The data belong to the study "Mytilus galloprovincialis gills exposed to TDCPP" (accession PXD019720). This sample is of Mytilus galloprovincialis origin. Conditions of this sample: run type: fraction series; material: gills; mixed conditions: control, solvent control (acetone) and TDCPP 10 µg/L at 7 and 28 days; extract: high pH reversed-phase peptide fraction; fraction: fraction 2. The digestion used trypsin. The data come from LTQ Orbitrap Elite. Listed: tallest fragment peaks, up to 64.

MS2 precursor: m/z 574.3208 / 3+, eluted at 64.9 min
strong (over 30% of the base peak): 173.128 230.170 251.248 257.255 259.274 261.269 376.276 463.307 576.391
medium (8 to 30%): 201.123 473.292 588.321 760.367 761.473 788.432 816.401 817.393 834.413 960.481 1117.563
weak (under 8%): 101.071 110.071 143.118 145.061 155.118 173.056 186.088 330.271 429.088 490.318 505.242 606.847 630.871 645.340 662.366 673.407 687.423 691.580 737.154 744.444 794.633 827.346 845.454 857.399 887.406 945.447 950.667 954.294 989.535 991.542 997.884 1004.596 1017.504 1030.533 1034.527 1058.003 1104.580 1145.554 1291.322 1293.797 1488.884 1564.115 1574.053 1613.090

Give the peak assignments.
y1: 376.276
y2: 463.307
y3: 576.391
y5: 761.473
b2: 201.123
b4: 673.407
b5: 788.432
b6: 845.454
b7: 960.481
b8: 1017.504
b9: 1145.554
y4-NH3: 687.423
y5-NH3: 744.444
y8-H2O: 1030.533
a2: 173.128
a9: 1117.563
int. DG-CO: 145.061
int. DG: 173.056
int. GQ: 186.088
int. DK[+229.1629]: 473.292
int. DK[+229.1629]D: 588.321
int. DK[+229.1629]DG: 645.340
imm. Q: 101.071
cleaved tag: 230.170

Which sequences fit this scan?
SIDK[+229.1629]DGDGQISK[+229.1629]
Match confidence: 99%
Alternative assignments: none

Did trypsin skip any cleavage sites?
Yes, 1; the enzyme did not cut after K4.

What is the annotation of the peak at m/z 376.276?
Ion: y1. m/z: 376.276. Corresponds to the last residue (K), charge 1+.